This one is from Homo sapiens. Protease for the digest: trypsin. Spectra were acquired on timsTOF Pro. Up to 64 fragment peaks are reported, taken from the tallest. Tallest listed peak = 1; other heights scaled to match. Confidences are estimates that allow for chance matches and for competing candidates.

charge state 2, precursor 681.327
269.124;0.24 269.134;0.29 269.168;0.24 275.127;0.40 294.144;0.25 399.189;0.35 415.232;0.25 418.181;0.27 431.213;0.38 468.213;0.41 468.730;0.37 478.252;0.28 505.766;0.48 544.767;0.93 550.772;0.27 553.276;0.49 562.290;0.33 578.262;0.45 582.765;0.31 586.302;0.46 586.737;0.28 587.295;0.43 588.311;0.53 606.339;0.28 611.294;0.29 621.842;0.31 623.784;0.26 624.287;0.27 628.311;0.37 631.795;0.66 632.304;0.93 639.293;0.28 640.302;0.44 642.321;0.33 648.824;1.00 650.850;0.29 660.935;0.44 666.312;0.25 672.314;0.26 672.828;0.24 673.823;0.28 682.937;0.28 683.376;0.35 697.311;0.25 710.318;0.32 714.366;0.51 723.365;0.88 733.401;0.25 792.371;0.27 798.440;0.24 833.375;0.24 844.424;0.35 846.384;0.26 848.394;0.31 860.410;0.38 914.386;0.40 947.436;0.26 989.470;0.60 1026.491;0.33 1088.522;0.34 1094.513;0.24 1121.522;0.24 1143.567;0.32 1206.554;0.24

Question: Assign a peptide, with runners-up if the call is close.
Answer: VC(+71.04)VEHHTFYR
Chance of being right: 99%

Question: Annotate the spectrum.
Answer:
y8 2+: 544.767
y4: 586.302
y9 2+: 631.795
b5: 639.293
precursor-H2O 2+: 672.314
y5: 723.365
y6: 860.410
y7: 989.470
y8: 1088.522

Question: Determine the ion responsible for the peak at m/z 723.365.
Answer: That's y5 at m/z 723.365, in other words the last 5 residues (HTFYR), charge 1+.

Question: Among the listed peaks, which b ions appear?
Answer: b5.

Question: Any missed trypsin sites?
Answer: None.

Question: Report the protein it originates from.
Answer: Band 4.1-like protein 2 (EPB41L2, O43491), residues 487 to 496.